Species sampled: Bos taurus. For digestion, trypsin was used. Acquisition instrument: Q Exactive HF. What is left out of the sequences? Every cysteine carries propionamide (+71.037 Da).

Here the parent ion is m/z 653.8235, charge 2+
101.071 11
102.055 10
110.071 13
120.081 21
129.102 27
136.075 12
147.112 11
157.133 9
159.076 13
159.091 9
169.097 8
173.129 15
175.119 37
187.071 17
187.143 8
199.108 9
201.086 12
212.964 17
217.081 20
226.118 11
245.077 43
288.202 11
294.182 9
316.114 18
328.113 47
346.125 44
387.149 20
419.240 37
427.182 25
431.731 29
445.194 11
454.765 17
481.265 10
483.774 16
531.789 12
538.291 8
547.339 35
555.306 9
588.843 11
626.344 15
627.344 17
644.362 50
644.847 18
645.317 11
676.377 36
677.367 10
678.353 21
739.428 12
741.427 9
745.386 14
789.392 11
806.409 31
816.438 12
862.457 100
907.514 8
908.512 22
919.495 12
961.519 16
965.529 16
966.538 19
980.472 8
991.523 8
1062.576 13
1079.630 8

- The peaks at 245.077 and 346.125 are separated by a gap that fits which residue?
  The match is threonine (T): gap 101.048, residue mass 101.048.

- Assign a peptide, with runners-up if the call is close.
  DETVWEKPFR (confidence 0.99)

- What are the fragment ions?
  175.12 (y(1) +R), 419.24 (y(3) +PF), 547.34 (y(4) +K), 676.38 (y(5) +E), 862.46 (y(6) +W), 431.73 (y(6)(2+)), 961.52 (y(7) +V), 481.27 (y(7)(2+)), 1062.58 (y(8) +T), 531.79 (y(8)(2+)), 245.08 (b(2) +DE), 346.13 (b(3) +T), 445.19 (b(4) +V), 328.11 (b(3)-18), 427.18 (b(4)-18), 217.08 (a(2)), 645.32 (prec-17(2+)), 102.06 (Imm-E), 120.08 (Imm-F), 159.09 (Imm-W)

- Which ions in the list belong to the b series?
  b2, b3 and b4.

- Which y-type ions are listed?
  y1, y3, y4, y5, y6, y7 and y8.

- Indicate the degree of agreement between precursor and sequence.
  Calculated m/z 653.8250 implies an error of -2.2 ppm.

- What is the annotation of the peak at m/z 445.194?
  Peak m/z 445.194 -> b(4): the first 4 residues (DETV), charge 1+.